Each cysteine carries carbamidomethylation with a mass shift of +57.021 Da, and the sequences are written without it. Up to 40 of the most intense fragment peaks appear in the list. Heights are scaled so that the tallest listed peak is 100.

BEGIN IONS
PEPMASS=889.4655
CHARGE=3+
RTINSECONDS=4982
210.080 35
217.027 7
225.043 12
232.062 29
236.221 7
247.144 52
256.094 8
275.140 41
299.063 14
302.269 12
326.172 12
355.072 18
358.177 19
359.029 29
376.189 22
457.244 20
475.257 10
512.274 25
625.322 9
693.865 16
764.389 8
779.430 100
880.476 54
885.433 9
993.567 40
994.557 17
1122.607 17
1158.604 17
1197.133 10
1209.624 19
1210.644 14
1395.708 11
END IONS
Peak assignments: 512.274 = y4, 779.430 = y7 +PAV, 880.476 = y8 +T, 993.567 = y9 +L, 1122.607 = y10 +E, 1395.708 = y13 +DAS, 275.140 = b2 +[Delta:H(2)C(2)]-TF, 376.189 = b3 +T, 475.257 = b4 +V, 1158.604 = b10, 693.865 = b12²⁺ +ID, 358.177 = b3-H2O, 457.244 = b4-H2O, 764.389 = b14-NH3²⁺, 247.144 = a2, 326.172 = int PEV, 625.322 = int PEVIDA
Candidates, best first: {"[Delta:H(2)C(2)]-TFTVTEKPEVIDASELTPAVTTYK": 0.85}
Modified residues: an acetaldehyde adduct on the N-terminus; Monoisotopic mass: 2665.3738 Da; Mass error: +0.3 ppm; Matched intensity: 67%; Protein's organism: Streptococcus sp.; Neutral mass: 2665.375 Da; Stretches of unproven order: T1-F2, T5-V10, A13-S14, P18-V20, T21-K24

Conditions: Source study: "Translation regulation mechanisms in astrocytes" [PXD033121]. Taxon: Mus musculus. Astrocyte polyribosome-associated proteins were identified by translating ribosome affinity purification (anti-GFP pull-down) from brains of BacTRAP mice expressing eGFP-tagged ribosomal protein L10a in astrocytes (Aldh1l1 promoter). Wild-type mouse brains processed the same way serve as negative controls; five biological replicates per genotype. Digestion: trypsin. The mass spectrometer used was Q Exactive HF, with HCD as the fragmentation method.